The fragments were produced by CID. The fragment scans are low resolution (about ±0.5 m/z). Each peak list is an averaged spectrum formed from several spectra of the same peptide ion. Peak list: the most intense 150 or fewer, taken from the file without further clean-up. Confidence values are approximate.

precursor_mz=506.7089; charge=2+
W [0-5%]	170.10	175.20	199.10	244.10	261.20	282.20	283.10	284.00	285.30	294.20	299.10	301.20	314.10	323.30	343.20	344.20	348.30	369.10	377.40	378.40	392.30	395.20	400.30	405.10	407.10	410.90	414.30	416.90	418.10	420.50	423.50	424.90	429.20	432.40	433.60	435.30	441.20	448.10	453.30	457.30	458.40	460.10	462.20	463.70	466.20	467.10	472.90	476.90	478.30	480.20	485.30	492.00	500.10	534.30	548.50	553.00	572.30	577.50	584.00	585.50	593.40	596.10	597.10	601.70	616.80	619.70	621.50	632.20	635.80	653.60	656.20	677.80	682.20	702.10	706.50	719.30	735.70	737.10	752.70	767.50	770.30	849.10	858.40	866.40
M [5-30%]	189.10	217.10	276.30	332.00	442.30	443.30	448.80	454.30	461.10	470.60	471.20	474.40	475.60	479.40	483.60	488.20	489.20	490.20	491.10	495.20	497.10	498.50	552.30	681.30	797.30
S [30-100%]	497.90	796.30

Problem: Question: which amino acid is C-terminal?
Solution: K (lysine).

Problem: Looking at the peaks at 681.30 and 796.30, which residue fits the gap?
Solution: The spacing comes out at 115.00. That corresponds to aspartate (D), residue mass 115.03.

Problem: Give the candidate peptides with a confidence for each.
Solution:
#1 SEDEFEEK, 0.99

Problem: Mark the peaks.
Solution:
796.30  y(6)
497.90  precursor-H2O++
797.30  y(6) M+1
217.10  b(2)
681.30  y(5)
189.10  a(2)
552.30  y(4)
461.10  b(4)
866.40  b(7)
314.10  b(3)-H2O
199.10  b(2)-H2O
405.10  y(3)
719.30  b(6)-H2O
682.20  y(5) M+1

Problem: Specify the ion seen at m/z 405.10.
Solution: That's y(3) at m/z 405.10, in other words the last 3 residues (EEK), charge 1+.

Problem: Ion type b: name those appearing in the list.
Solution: b2, b4 and b7.

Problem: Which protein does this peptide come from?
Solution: RNA polymerase-associated protein C651.09c (SPBC651.09c, O94667), residues 62 to 69.